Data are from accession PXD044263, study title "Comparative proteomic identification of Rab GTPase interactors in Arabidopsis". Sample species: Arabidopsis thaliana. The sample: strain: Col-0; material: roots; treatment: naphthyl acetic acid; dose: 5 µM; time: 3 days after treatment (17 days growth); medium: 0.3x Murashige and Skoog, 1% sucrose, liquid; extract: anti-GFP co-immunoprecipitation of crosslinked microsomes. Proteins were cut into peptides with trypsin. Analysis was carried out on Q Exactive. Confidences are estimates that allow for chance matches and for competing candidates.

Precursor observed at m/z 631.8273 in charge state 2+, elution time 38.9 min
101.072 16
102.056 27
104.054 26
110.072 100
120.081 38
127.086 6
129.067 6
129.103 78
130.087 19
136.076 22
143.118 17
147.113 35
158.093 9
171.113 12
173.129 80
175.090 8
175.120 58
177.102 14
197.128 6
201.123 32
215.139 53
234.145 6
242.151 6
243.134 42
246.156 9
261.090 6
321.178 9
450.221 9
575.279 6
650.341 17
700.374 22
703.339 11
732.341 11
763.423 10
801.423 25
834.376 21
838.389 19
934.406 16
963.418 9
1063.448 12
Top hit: LEEQLTVESSK
Estimated confidence: 99%
Formula: C53H91N13O22
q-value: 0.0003
Order not shown by the fragments: E3-Q4, T6-V7
Labelled peaks:
147.113 y1 +K
234.145 y2 +S
321.178 y3 +S
450.221 y4 +E
650.341 y6 +TV
763.423 y7 +L
575.279 y10 2+ +EEQ
243.134 b2 +LE
129.103 y1-H2O
130.087 y1-NH3
215.139 a2
101.072 immonium Q
102.056 immonium E